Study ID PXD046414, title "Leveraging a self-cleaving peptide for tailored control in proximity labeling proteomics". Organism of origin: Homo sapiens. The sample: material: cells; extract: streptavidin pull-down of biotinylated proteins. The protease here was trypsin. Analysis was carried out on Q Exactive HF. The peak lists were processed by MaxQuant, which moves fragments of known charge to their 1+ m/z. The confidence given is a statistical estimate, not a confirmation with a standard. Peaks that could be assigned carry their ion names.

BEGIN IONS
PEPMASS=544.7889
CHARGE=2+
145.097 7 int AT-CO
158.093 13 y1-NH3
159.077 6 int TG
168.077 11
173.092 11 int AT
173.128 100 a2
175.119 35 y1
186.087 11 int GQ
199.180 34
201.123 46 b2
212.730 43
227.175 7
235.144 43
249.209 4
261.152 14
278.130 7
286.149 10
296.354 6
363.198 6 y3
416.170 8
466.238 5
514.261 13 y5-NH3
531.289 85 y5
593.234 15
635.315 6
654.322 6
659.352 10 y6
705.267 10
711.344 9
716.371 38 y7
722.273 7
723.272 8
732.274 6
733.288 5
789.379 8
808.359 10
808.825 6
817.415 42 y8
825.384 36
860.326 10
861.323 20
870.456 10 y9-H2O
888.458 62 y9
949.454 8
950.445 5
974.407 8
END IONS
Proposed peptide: SLATGQPATSR, probability 99%
Modifications: none | Calculated monoisotopic mass: 1087.5622 Da | Backbone bonds with an ion: 7 of 10 | Protein's organism: Homo sapiens | Order taken from the database: S1-L2, P7-A8, T9-S10